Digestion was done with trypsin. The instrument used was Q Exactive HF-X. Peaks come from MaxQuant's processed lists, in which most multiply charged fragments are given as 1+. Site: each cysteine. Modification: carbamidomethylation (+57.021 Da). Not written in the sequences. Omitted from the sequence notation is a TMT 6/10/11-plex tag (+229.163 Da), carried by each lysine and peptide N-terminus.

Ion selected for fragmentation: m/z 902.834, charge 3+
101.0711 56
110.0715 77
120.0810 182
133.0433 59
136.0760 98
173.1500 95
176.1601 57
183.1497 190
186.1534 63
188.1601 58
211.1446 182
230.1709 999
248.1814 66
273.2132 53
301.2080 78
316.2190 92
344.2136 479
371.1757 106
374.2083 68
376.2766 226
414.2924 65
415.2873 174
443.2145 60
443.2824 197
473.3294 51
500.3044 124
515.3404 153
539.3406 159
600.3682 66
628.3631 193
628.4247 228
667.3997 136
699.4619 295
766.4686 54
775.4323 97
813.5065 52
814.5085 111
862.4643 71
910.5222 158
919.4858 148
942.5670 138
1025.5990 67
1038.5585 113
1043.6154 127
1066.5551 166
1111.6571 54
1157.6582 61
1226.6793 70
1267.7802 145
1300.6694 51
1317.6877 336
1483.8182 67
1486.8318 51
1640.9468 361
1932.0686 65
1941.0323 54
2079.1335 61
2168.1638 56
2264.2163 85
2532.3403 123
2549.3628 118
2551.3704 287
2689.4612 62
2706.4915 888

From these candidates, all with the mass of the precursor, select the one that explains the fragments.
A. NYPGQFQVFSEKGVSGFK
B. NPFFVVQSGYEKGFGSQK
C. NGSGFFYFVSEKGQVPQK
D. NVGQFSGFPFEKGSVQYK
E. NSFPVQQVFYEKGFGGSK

(D)

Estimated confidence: 0.99
Labelled peaks: 376.28 -> y1; 539.34 -> y2; 667.40 -> y3; 766.47 -> y4; 910.52 -> y6; 1267.78 -> y7; 1640.95 -> y10; 1932.07 -> y13; 2079.13 -> y14; 2264.22 -> y16; 344.21 -> b1; 443.28 -> b2; 500.30 -> b3; 628.36 -> b4; 775.43 -> b5; 862.46 -> b6; 919.49 -> b7; 1066.56 -> b8; 1941.03 -> b14; 2168.16 -> b16; 316.22 -> a1; 415.29 -> a2; 600.37 -> a4; 1038.56 -> a8; 2706.49 -> precursor; 101.07 -> imm(Q); 120.08 -> imm(F); 136.08 -> imm(Y); 230.17 -> intact tag